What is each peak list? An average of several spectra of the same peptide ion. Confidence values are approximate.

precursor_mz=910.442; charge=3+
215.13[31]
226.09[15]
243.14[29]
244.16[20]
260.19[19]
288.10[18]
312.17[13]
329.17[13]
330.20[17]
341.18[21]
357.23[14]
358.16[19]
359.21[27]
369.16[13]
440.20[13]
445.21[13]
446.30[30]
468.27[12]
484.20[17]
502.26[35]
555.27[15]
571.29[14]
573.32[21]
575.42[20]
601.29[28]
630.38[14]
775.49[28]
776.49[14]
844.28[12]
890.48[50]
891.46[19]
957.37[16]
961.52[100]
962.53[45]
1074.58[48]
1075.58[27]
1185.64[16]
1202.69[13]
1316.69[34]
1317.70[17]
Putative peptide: DVDDGVQDIQNDVNQLADSLESVLK, secure
Matched intensity: 81%
Bond coverage: 17 of 24
Protein match: Uncharacterized protein YgaM (ygaM, P0ADQ7)
Order not fixed by the main ion series: D1-V2, Q7-D8, Q10-V13, S19-L20, L24-K25
Peak annotations: b2 215.13, y2-NH3 243.14, y2 260.19, y5++ 288.10, b3-H2O 312.17, b3 330.20, y3-H2O 341.18, y3 359.21, b4 445.21, y4 446.30, b5-H2O 484.20, b5 502.26, y5 575.42, b6 601.29, y7 775.49, y7 M+1 776.49, b8 844.28, y8 890.48, y8 M+1 891.46, b9 957.37, y9 961.52, y9 M+1 962.53, y10 1074.58, y10 M+1 1075.58, y11-NH3 1185.64, y11 1202.69, y12 1316.69, y12 M+1 1317.70

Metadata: Sampled organism(s): Escherichia coli. The method of fragmentation was HCD. MS2 resolution: low (0.5 m/z tolerance).